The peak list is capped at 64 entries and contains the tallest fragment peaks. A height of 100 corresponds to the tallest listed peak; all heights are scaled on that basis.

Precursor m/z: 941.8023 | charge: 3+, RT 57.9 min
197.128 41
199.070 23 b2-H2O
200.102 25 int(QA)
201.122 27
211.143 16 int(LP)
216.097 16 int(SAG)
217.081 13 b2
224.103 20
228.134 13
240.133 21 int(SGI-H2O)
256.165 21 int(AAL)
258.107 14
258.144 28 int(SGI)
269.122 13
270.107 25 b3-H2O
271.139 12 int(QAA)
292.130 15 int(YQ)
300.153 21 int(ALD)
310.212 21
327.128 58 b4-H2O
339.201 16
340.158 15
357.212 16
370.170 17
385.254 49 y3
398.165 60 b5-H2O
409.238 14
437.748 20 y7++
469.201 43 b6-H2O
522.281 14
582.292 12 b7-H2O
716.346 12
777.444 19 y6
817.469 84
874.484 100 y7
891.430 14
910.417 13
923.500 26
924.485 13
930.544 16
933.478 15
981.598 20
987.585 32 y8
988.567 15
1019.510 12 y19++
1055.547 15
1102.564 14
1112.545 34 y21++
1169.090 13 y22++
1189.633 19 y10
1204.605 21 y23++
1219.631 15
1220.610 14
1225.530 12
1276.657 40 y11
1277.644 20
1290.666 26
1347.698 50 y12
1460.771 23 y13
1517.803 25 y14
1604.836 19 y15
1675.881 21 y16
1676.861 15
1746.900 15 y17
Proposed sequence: ESAGAALDAYQAASGIASSDLPPTH[+57.0215]PIR - 65% / ESAGAALDAYQAASGIASSD[+57.0215]LPPTHPIR - 5%
Too few site-determining ions to place the modification firmly.

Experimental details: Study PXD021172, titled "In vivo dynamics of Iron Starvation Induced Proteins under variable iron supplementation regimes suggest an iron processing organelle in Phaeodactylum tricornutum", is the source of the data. The biological source of the sample is Phaeodactylum tricornutum. Sample details: material: cells. Protein digestion was performed with trypsin. Analysis was carried out on Q Exactive Plus.